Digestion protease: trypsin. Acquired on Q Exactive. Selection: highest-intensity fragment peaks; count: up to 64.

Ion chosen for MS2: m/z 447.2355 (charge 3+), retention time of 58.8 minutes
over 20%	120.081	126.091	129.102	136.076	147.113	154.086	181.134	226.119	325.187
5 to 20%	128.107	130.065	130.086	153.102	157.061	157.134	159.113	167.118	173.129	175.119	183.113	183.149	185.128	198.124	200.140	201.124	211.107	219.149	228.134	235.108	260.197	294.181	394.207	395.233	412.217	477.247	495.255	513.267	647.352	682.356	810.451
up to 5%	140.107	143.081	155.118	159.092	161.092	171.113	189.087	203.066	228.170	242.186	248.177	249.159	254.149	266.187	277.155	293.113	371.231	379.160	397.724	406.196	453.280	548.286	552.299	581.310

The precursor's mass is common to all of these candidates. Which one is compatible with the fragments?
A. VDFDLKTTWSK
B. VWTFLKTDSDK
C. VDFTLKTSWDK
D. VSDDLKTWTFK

Choice D, VSDDLKTWTFK.

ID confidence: almost certain
Assigned peaks: 120.081 (imm. F), 129.102 (y1-H2O), 130.086 (y1-NH3), 147.113 (y1), 159.092 (imm. W), 159.113 (a2), 277.155 (y2-NH3), 294.181 (y2), 395.233 (y3), 581.310 (y4), 682.356 (y5), 810.451 (y6)